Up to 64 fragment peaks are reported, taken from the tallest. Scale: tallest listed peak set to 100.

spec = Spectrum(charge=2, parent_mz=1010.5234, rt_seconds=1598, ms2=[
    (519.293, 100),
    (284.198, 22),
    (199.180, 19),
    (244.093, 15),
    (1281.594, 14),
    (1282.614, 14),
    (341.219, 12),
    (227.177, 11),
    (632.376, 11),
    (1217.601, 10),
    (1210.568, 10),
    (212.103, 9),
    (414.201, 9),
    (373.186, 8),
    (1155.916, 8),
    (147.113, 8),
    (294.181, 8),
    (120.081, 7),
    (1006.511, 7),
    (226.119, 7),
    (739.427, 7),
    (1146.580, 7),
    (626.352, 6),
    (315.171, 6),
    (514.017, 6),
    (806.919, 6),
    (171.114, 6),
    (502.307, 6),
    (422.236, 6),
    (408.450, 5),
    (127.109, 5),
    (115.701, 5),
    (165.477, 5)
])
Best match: IIGLDQVAGM[Oxidation]SDTALPGAFK, 0.99
Modified residues: oxidation on M10 | Formula: C89H146N22O29S | Calculated monoisotopic mass: 2019.0347 Da | Species: Pteropus alecto | Measured neutral mass: 2019.032 Da | Order taken from the database: L4-V7, G9-M10, S11-A14, G17-A18
Peak labels: {"y1+ +K": 147.113, "y2+ +F": 294.181, "y4+ +GA": 422.236, "y5+ +P": 519.293, "y6+ +L": 632.376, "y10+": 1006.511, "y12+ +GM[Oxidation]": 1210.568, "y13+ +A": 1281.594, "b2+ +II": 227.177, "b3+ +G": 284.198, "b7+": 739.427, "y12-CH4SO+": 1146.580, "a2+": 199.180, "internal IG": 171.114, "internal PGA": 226.119, "internal DQ": 244.093, "internal PGAF": 373.186, "Imm-F": 120.081}

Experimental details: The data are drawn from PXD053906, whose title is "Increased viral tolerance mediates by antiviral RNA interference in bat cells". In terms of species, the sample is from Pteropus alecto. PaKi cells infected with SINV-GFP (MOI 0.5, 24 h); lysates immunoprecipitated with J2 anti-dsRNA or IgG on Protein A/G beads, eluted in SDS buffer; nanoLC-MS/MS on Easy-nLC 1000 with Q Exactive; label-free intensity quantification. Conditions of this sample: strain: PaKi (bat kidney cell line); material: cell lysate immunoprecipitate; treatment: Sindbis virus (SINV-GFP) infection; dose: MOI 0.5; time: 24 h post infection; extract: J2 anti-dsRNA antibody pull-down. The proteins underwent trypsin digestion. Instrument = Q Exactive HF; fragmentation = HCD.